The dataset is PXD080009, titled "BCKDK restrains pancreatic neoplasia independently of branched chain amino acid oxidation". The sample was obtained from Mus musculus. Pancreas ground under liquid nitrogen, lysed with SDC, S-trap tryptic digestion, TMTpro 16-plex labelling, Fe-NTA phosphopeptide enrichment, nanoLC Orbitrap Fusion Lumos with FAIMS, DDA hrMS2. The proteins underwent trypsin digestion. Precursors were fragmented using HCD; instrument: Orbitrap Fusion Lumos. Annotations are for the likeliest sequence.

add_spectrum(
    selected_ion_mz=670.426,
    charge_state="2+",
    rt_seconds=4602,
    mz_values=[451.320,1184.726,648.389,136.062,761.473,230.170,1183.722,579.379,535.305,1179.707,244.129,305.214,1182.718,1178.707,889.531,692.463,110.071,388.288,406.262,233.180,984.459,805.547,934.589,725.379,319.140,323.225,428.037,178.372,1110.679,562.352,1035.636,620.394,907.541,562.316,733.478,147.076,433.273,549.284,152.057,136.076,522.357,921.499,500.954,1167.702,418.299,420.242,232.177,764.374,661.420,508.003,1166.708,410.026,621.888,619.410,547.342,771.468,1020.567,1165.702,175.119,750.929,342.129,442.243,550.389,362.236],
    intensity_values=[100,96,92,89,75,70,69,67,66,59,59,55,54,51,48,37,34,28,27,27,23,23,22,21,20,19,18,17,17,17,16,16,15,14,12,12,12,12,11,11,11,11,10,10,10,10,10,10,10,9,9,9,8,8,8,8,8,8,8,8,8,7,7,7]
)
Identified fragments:
451.320 → y1 +K[TMTpro]
522.357 → y2 +A
579.379 → y3 +G
692.463 → y4 +L
805.547 → y5 +L
934.589 → y6 +Q[Deamidated]
406.262 → b1 +[TMTpro]-T
535.305 → b2 +Q[Deamidated]
648.389 → b3 +L
761.473 → b4 +L
889.531 → b6 +GA
562.352 → y3-NH3
620.394 → a3
733.478 → a4
661.420 → precursor-H2O++
305.214 → cleaved tag
Best hit: [TMTpro]-TQ[Deamidated]LLGAK[TMTpro]
Certainty: about even
Could also be: [TMTpro]-Q[Deamidated]TLLGAK[TMTpro], less likely
The peaks leave doubt about the order of one residue pair.
Precursor neutral mass: 1338.837 Da